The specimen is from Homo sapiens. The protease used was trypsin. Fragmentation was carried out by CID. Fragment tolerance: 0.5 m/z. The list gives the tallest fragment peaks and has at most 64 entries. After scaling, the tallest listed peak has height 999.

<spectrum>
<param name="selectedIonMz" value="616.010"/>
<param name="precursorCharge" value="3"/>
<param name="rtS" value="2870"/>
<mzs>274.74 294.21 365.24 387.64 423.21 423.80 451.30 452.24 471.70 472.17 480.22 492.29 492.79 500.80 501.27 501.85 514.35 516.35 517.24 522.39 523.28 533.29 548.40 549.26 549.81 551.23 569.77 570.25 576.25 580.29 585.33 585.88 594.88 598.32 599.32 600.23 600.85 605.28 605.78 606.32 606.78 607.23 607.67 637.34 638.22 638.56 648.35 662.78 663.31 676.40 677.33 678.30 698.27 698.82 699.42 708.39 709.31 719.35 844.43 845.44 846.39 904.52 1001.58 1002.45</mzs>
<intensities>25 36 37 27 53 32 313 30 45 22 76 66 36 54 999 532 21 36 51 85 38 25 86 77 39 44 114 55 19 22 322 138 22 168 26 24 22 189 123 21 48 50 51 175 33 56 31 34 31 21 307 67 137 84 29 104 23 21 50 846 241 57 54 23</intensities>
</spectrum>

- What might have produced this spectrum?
  [+304.2071]-DDAAPAPPVADAK[+304.2071] - secure

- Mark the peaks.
  423.21  b6^2
451.30  y1
452.24  y1+i
471.70  b7^2
501.27  y7^2
517.24  b2-H2O
522.39  y2
523.28  y2+i
569.77  b9^2
585.33  y9^2
605.28  b10^2
637.34  y3
638.22  y3+i
662.78  b11^2
677.33  b4
678.30  b4+i
698.27  b12^2
708.39  y4
709.31  y4+i
845.44  b6
846.39  b6+i
904.52  y6
1001.58  y7
1002.45  y7+i

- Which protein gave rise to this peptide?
  A-kinase anchor protein 1, mitochondrial (AKAP1, Q92667), residues 282 to 294.

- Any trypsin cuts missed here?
  No, none.

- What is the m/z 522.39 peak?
  m/z 522.39 is assigned as y2, that is, the last 2 residues (AK), charge 1+.

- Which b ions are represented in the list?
  b4, b6, b7, b9, b10, b11 and b12.